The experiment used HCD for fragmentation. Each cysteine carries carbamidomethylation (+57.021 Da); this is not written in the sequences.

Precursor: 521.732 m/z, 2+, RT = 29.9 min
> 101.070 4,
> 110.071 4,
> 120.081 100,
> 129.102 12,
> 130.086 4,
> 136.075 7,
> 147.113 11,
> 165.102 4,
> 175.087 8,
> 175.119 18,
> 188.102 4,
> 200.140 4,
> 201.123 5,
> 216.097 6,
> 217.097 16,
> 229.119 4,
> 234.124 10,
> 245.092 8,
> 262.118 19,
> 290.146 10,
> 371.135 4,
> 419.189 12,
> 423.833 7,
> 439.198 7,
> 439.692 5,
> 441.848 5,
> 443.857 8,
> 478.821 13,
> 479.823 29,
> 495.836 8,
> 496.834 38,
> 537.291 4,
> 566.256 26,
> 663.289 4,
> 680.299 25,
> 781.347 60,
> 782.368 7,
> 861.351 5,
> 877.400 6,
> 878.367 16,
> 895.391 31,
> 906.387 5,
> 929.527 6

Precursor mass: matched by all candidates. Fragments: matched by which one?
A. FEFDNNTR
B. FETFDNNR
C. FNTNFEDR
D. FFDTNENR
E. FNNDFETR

C, which is FNTNFEDR. The matched b and y ions number 2 for A, 2 for B, 8 for C, 2 for D and 4 for E.

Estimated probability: 0.99
Identified fragments:
  120.081 imm. F
  175.119 y1
  188.102 int(NT-CO)
  216.097 int(NT)
  234.124 a2
  245.092 b2-NH3
  262.118 b2
  290.146 y2
  419.189 y3
  439.198 y7-H2O^2
  566.256 y4
  680.299 y5
  781.347 y6
  878.367 y7-NH3
  895.391 y7